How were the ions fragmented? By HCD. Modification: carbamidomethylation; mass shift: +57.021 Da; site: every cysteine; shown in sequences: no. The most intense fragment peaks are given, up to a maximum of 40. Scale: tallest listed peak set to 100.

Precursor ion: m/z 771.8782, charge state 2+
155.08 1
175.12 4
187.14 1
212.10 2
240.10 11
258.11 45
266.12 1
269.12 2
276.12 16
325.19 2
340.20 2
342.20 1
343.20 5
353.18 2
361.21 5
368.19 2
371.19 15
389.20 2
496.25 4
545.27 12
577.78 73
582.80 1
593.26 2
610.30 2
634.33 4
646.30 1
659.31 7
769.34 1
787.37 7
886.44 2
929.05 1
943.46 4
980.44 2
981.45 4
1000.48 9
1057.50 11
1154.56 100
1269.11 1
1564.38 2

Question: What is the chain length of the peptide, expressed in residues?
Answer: A total of 16 residues.

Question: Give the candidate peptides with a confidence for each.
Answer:
1) SSTLPGGGVQNPSADR [99%]

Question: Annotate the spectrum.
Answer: int(PG) 155.08, y_1 175.12, int(NP) 212.10, b_3-H2O 258.11, int(PGGG) 269.12, b_3 276.12, int(LPGG) 325.19, a_4 361.21, int(PGGGV) 368.19, b_4-H2O 371.19, b_4 389.20, int(PGGGVQ) 496.25, y_5 545.27, y_12 2+ 577.78, y_13 2+ 634.33, y_6 659.31, y_7 787.37, y_8 886.44, y_9 943.46, y_10 1000.48, y_11 1057.50, y_12 1154.56

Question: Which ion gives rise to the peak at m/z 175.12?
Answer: m/z 175.12 corresponds to y_1, i.e. the last residue (R), charge 1+.